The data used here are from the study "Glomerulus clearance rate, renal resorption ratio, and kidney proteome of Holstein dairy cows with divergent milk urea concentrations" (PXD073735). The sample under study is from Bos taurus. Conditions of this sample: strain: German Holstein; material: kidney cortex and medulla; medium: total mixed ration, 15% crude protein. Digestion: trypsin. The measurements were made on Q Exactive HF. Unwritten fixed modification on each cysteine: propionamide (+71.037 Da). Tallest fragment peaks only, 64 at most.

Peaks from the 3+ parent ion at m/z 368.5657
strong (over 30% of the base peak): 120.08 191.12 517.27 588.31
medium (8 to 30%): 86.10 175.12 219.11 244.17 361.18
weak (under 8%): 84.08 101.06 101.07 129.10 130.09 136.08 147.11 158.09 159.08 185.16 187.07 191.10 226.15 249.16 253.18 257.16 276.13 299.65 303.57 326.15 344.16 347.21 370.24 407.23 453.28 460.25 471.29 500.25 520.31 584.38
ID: KQLTLLYPK
Chance of being right: 99%
Chemical formula: C53H90N12O13
Error: +0.2 ppm
From protein: Serine--tRNA ligase, mitochondrial (SARS2, Q9N0F3)
Location: 147-155
Order not shown by the fragments: K1-Q2
Assigned peaks: y1 147.11 | y2 244.17 | y3 407.23 | y4 520.31 | b2 257.16 | b3 370.24 | b4 471.29 | b5 584.38 | y1-H2O 129.10 | y1-NH3 130.09 | y2-H2O 226.15 | b2-H2O^2 120.08 | b4-H2O 453.28 | K-NH3 immonium 84.08 | L/I immonium 86.10 | Q immonium 101.07 | Y immonium 136.08